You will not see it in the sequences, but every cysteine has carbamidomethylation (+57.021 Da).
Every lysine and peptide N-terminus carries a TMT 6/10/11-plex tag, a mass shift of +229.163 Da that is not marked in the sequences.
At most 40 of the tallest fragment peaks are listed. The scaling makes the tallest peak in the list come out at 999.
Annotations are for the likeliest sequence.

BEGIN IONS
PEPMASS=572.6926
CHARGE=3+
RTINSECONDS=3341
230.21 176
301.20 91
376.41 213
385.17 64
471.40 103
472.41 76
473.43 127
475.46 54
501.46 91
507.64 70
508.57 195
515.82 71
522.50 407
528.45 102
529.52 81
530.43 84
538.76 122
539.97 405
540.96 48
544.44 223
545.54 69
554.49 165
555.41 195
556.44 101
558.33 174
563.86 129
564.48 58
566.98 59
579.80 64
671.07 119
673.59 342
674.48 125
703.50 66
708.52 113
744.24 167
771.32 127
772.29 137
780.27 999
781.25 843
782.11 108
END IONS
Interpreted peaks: 376.41 (y1 +K) | 475.46 (y2 +V) | 673.59 (y4 +PT) | 515.82 (y5^2 +K) | 579.80 (y6^2 +Q) | 708.52 (y8^2 +QE) | 301.20 (b1 +A) | 558.33 (b3 +QE) | 522.50 (b5^2 +QK) | 671.07 (b8^2 +PTV) | 530.43 (a3) | 566.98 (p-H2O^3) | 674.48 (y4 isotope)
Best hit: AQEQKPTVK, 99%
Modifications: only the fixed ones
Formula: C68[13C]12H137N16[15N]3O21
Calculated mass: 1715.0550 Da
Precursor mass error: +0.6 ppm
Matched intensity: 28%
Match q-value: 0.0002
Measured neutral mass: 1715.056 Da
Stretches of unproven order: Q2-E3, P6-T7

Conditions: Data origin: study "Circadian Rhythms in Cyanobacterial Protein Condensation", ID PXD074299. Sample: Synechococcus elongatus PCC 7942 = FACHB-805. Protein cleavage by trypsin. Data were collected with CID fragmentation on Orbitrap Fusion Lumos. Fragment tolerance: 0.5 m/z.